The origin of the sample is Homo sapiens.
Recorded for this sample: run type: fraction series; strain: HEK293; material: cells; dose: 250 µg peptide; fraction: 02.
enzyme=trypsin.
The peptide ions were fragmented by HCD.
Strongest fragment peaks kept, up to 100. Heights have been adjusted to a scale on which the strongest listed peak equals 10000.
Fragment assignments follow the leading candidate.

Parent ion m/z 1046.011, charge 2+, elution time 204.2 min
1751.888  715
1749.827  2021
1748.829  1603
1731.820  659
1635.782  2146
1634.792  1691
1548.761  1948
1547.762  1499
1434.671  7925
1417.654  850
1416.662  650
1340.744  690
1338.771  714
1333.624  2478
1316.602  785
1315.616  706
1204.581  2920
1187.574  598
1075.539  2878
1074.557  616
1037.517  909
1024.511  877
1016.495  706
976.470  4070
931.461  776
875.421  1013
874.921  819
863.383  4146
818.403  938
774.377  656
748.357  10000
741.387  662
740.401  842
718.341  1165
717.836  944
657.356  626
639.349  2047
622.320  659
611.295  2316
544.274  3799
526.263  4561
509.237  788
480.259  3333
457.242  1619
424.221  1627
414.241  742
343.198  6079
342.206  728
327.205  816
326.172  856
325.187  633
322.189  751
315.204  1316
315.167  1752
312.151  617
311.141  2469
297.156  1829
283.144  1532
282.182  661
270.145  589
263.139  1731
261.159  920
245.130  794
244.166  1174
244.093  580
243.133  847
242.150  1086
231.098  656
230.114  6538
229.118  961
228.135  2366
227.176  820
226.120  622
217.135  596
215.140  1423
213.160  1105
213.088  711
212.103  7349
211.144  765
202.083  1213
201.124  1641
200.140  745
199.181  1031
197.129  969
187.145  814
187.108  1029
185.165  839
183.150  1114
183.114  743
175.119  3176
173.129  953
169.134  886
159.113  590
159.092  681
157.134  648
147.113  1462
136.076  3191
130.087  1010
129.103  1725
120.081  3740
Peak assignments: 120.081 (imm(F)) | 173.129 (int SI-CO) | 175.119 (y1) | 183.114 (int SI-H2O) | 185.165 (int VL-CO) | 187.145 (int IT-CO) | 197.129 (int IT-H2O) | 200.140 (int LN-CO) | 201.124 (int SI) | 202.083 (int NS) | 212.103 (b2-H2O) | 213.088 (int TE-H2O) | 213.160 (int VL) | 215.140 (int IT) | 228.135 (int LN) | 229.118 (int EV) | 230.114 (b2) | 231.098 (int TE) | 297.156 (int LNS-H2O) | 315.167 (int LNS) | 315.204 (a3) | 322.189 (y2) | 325.187 (b3-H2O) | 327.205 (int VLN) | 342.206 (int EVL) | 343.198 (b3) | 457.242 (b4) | 480.259 (y4) | 526.263 (b5-H2O) | 544.274 (b5) | 611.295 (y5) | 639.349 (b6-H2O) | 657.356 (b6) | 717.836 (y12++) | 718.341 (y12++ isotope) | 740.401 (b7-H2O) | 741.387 (b7-NH3) | 748.357 (y6) | 774.377 (y13++) | 863.383 (y7) | 874.921 (y15++) | 875.421 (y15++ isotope) | 931.461 (y16++) | 976.470 (y8) | 1016.495 (b9) | 1075.539 (y9) | 1204.581 (y10) | 1315.616 (y11-H2O) | 1316.602 (y11-NH3) | 1333.624 (y11) | 1416.662 (y12-H2O) | 1417.654 (y12-NH3) | 1434.671 (y12) | 1547.762 (y13) | 1548.761 (y13 isotope) | 1634.792 (y14) | 1635.782 (y14 isotope) | 1731.820 (y15-NH3) | 1748.829 (y15) | 1749.827 (y15 isotope)
Putative peptide: [Carbamyl]-SVLNSITEEVLDHMGTFR (99%)
Molecular formula: C89H143N25O31S | Calculated mass: 2090.0103 Da | Backbone bonds with an ion: 15 of 17 | From protein: Origin recognition complex subunit 2 (ORC2, Q13416) | Location: 350-367 | Taxon: Homo sapiens | Stretches of unproven order: S1-V2, G15-T16